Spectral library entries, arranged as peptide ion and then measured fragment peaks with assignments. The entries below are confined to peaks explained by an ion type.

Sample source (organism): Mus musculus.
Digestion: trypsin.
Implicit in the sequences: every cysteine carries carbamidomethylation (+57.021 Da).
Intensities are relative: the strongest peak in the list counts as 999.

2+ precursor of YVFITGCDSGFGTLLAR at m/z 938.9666
263.1388 999 = b2
1354.6400 940 = y13
1253.5931 668 = y12
235.1438 588 = a2
410.2067 528 = b3
120.0808 416 = F immonium
921.5162 393 = y9
136.0756 366 = Y immonium
233.1645 338 = internal FI-CO
1467.7249 195 = y14
1036.5400 174 = y10
1196.5693 173 = y11
630.3929 167 = y6
261.1592 166 = internal FI
834.4840 166 = y8
175.1186 138 = y1
1614.7847 126 = y15
246.1553 117 = y2
359.2394 91 = y3
362.2061 90 = internal FIT
133.0430 65 = C(cam) immonium
472.3243 64 = y4
215.1383 60 = internal IT
247.1442 52 = internal VF
344.1967 48 = internal FIT-H2O
777.4574 45 = y7
1336.6356 44 = y13-H2O
677.8271 42 = y13^2
Match confidence: firm